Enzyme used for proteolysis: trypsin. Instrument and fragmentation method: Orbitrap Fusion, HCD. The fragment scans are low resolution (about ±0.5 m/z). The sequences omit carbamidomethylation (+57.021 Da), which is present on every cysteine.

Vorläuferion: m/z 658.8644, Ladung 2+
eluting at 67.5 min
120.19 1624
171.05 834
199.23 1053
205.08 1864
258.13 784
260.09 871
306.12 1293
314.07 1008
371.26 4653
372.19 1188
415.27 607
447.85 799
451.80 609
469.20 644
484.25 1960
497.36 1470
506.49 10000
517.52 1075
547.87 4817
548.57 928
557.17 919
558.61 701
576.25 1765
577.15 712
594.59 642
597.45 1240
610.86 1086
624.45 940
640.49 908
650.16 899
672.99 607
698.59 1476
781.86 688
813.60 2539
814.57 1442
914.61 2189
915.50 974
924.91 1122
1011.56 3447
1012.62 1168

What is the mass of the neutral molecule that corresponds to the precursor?
Applying (m/z − 1.00728) × 2 yields 1315.714 Da.

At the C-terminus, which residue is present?
R = arginine.

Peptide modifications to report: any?
Modifications to report: none.

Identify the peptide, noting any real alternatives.
FGTPTDTLLPVR
Assignment confidence: 99%

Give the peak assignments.
205.08 is b(2); 306.12 is b(3); 371.26 is y(3); 372.19 is y(3) M+1; 484.25 is y(4); 497.36 is y(9)-18^2; 506.49 is y(9)^2; 547.87 is y(10)-18^2; 557.17 is y(10)^2; 597.45 is y(5); 650.16 is prec-18^2; 698.59 is y(6); 813.60 is y(7); 814.57 is y(7) M+1; 914.61 is y(8); 915.50 is y(8) M+1; 1011.56 is y(9); 1012.62 is y(9) M+1

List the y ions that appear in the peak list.
y3, y4, y5, y6, y7, y8, y9 and y10.

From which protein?
YcaO-like family protein (KEC54_15110, A0AAX3WAH0), residues 473 to 484 (not unique: other genes encoding it, 1).

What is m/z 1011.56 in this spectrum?
m/z 1011.56 is labelled y(9), which refers to the last 9 residues (PTDTLLPVR), charge 1+.

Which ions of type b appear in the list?
b2 and b3.